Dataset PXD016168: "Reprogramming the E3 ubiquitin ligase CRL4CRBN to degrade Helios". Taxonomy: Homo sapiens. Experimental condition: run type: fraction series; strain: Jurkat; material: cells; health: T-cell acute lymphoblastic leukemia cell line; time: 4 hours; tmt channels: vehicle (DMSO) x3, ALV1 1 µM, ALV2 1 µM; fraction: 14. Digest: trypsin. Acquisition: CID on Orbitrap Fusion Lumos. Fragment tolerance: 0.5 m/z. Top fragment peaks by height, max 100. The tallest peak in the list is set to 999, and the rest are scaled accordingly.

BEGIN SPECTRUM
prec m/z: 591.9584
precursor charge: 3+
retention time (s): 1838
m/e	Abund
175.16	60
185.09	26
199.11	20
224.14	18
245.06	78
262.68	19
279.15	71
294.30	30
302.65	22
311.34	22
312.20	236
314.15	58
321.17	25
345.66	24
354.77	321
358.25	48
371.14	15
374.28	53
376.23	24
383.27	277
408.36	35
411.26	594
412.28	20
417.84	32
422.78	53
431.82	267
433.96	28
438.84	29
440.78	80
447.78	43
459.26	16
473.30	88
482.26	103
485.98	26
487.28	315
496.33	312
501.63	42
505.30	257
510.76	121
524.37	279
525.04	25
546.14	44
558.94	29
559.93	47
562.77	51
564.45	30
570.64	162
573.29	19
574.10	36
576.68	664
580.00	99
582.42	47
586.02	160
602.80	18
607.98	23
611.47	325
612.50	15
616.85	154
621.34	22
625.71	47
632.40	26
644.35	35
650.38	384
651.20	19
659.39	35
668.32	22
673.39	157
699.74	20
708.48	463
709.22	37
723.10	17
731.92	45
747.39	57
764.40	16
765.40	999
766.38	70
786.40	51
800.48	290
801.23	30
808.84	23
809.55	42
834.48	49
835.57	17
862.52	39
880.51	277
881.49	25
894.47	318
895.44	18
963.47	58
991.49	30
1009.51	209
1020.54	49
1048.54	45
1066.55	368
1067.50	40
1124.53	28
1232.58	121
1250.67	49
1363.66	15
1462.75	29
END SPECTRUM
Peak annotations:
  175.16 y1
  312.20 y2
  411.26 y3
  524.37 y4
  611.47 y5
  708.48 y6
  354.77 y6(2+)
  383.27 y7(2+)
  880.51 y8
  440.78 y8(2+)
  1124.53 y10
  562.77 y10(2+)
  644.35 y11(2+)
  473.30 y12(3+)
  358.25 b1
  487.28 b2
  650.38 b3
  894.47 b5
  1066.55 b7
  582.42 b8(2+)
  1250.67 b9
  1363.66 b10
  1462.75 b11
  731.92 b11(2+)
  800.48 b12(2+)
  862.52 y8-18
  431.82 y8-18(2+)
  632.40 b3-18
  1232.58 b9-18
  616.85 b9-18(2+)
  673.39 b10-18(2+)
  496.33 b6-18(2+) or y9-18(2+)
  505.30 y9(2+) or b6(2+)
  765.40 b4 or y7
  1009.51 y9 or b6
  586.02 precursor-18(3+)
  412.28 y3 13C
  612.50 y5 13C
  651.20 b3 13C
  881.49 y8 13C
  895.44 b5 13C
  1067.50 b7 13C
Peptide call: [+229.1629]-QEYDES[+27.9949]GPSIVHR [75%]
Observed mass: 1772.853 Da